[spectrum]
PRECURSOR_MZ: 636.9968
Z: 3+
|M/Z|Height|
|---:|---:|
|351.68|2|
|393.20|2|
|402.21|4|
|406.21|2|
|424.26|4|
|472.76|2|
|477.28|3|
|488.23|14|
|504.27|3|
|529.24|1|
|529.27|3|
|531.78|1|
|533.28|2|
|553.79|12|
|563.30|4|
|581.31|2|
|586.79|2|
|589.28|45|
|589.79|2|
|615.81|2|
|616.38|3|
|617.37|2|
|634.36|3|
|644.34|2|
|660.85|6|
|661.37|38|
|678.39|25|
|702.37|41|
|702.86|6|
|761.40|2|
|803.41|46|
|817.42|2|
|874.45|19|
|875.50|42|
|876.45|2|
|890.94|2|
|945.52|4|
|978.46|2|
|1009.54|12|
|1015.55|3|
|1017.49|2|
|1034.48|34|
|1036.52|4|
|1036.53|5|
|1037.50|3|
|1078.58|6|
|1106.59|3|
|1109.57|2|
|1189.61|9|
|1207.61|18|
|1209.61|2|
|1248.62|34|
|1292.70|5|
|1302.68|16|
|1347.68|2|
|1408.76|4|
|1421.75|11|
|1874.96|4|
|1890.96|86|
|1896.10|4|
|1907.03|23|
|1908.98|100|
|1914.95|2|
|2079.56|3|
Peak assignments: {"precursor": 1908.98, "y7": 803.41, "y5": 589.28, "b7": 875.50, "y6": 702.37, "b6": 661.37, "y9": 1034.48, "y10": 1248.62, "y8": 874.45, "b10": 1207.61, "b11-H2O": 1302.68, "y4": 488.23, "b9^2": 553.79, "b12": 1421.75, "b10-H2O": 1189.61, "b11^2": 660.85, "y12^2": 702.86, "y7^2": 402.21, "y10-H2O^2": 615.81, "y15^2": 890.94, "b3": 406.21, "y11": 1347.68, "b14^2": 817.42, "y7-H2O^2": 393.20, "b6-NH3": 644.34}
Possible identities:
1. KYNVGVK(+86.04)C(+57.02)ATITPDEK (90%)
Modifications: hydroxyisobutyrylation on K7 and carbamidomethylation on C8 | Monoisotopic mass: 1907.9663 Da | Precursor mass error: +1.2 ppm | Matched intensity: 67% | Backbone bonds with an ion: 12 of 15 | From protein: Isocitrate dehydrogenase [NADP] cytoplasmic (Idh1, O88844)

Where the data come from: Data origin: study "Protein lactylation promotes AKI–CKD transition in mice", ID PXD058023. The sample comes from Mus musculus. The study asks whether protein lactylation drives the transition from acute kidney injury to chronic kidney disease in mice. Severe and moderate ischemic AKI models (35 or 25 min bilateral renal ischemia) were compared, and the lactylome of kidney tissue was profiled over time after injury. The sample: material: kidney. The digesting enzyme was trypsin. MS instrument: timsTOF Pro. Charge deconvolution was applied to those fragments whose charge was readable.